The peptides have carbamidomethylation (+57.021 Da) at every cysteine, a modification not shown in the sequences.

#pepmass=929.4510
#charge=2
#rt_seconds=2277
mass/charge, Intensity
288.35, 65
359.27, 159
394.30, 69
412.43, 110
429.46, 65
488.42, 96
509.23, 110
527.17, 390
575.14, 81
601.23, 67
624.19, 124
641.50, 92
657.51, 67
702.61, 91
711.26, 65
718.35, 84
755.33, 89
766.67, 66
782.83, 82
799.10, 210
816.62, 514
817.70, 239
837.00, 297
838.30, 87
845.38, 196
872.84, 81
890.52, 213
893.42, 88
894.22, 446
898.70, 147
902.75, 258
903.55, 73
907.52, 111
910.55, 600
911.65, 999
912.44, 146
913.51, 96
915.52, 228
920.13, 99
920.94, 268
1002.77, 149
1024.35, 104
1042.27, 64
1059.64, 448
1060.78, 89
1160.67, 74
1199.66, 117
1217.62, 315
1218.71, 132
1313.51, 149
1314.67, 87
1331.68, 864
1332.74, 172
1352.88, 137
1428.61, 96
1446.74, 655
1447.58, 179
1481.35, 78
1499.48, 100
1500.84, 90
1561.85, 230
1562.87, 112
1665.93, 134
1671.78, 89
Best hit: APGADDNGTGSVNTLEALR
Conf.: 99%
Mods: none | Chemical formula: C75H124N24O31 | Theoretical neutral mass: 1856.8864 Da | Error: +0.5 ppm | Explained intensity: 53% | Backbone bonds with an ion: 14 of 18 | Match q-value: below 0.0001 | Observed mass: 1856.887 Da | Order not fixed by the main ion series: G3-A4, G10-S11, T14-L15, L18-R19
Identified fragments: [(1331.68, "y13"), (1446.74, "y14"), (816.62, "y7"), (1059.64, "y10"), (894.22, "y18^2+"), (527.17, "b6"), (1217.62, "y12"), (817.70, "y7 isotope"), (1561.85, "y15"), (915.52, "y8"), (845.38, "y17^2+"), (1447.58, "y14 isotope"), (1332.74, "y13 isotope"), (359.27, "y3"), (1218.71, "y12 isotope"), (624.19, "b7-NH3"), (1199.66, "y12-H2O"), (1562.87, "y15 isotope"), (509.23, "b6-H2O"), (488.42, "y4"), (702.61, "y6"), (1060.78, "y10 isotope"), (1671.78, "y17-H2O"), (838.30, "b10-H2O"), (1160.67, "y11"), (394.30, "b5-H2O"), (657.51, "y13-H2O^2+"), (288.35, "y2"), (1042.27, "b12")]

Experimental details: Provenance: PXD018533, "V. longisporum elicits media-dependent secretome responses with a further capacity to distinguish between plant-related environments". The sample derives from Verticillium longisporum. Experimental condition: strain: Vl43; material: culture supernatant (exoproteome); medium: simulated xylem medium; time: 4 days in test medium after 4 days pre-culture. The peptides result from digestion with trypsin. Data were collected with CID fragmentation on LTQ Orbitrap Velos. Low-resolution MS/MS; allow 0.5 m/z on fragment masses.